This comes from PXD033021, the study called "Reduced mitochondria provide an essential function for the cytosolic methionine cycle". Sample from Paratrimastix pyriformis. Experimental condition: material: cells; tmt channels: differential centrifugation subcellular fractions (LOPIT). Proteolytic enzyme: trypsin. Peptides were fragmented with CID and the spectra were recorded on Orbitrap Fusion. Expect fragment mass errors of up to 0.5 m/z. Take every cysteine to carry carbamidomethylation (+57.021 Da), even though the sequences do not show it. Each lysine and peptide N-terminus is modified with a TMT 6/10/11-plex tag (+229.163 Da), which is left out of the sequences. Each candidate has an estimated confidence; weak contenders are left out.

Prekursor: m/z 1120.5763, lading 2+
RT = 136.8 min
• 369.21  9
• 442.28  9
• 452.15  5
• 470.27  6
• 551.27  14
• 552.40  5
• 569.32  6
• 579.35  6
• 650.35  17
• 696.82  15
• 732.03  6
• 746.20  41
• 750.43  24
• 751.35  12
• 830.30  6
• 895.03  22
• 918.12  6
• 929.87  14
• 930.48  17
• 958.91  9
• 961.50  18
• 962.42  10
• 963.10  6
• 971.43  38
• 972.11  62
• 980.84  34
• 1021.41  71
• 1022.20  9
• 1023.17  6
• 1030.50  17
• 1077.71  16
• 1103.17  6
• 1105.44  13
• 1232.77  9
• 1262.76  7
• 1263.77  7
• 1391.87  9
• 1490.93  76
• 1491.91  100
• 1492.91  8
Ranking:
  VLHAPVDWDEVPAEATVY: confident, 99%
Chemical formula: C101[13C]4H155N22[15N]O31
Matched intensity: 37%
Bond coverage: 8 of 17
From protein: 4-alpha-glucanotransferase (PAPYR_1866, A0ABQ8UTR8)
Location: 268-285
Neutral mass: 2239.138 Da
Specificity: one end was not made by the enzyme
What each peak is:
• 369.21  9 ?
• 442.28  9 b2
• 452.15  5 ?
• 470.27  6 ?
• 551.27  14 a3
• 552.40  5 ?
• 569.32  6 ?
• 579.35  6 b3
• 650.35  17 b4
• 696.82  15 ?
• 732.03  6 ?
• 746.20  41 b11 2+
• 750.43  24 y7
• 751.35  12 y7 iso1
• 830.30  6 ?
• 895.03  22 ?
• 918.12  6 ?
• 929.87  14 ?
• 930.48  17 ?
• 958.91  9 ?
• 961.50  18 b7
• 962.42  10 b7 iso1
• 963.10  6 ?
• 971.43  38 ?
• 972.11  62 ?
• 980.84  34 b16 2+
• 1021.41  71 ?
• 1022.20  9 ?
• 1023.17  6 ?
• 1030.50  17 ?
• 1077.71  16 ?
• 1103.17  6 ?
• 1105.44  13 ?
• 1232.77  9 ?
• 1262.76  7 b9
• 1263.77  7 b9 iso1
• 1391.87  9 b10
• 1490.93  76 b11
• 1491.91  100 ?
• 1492.91  8 ?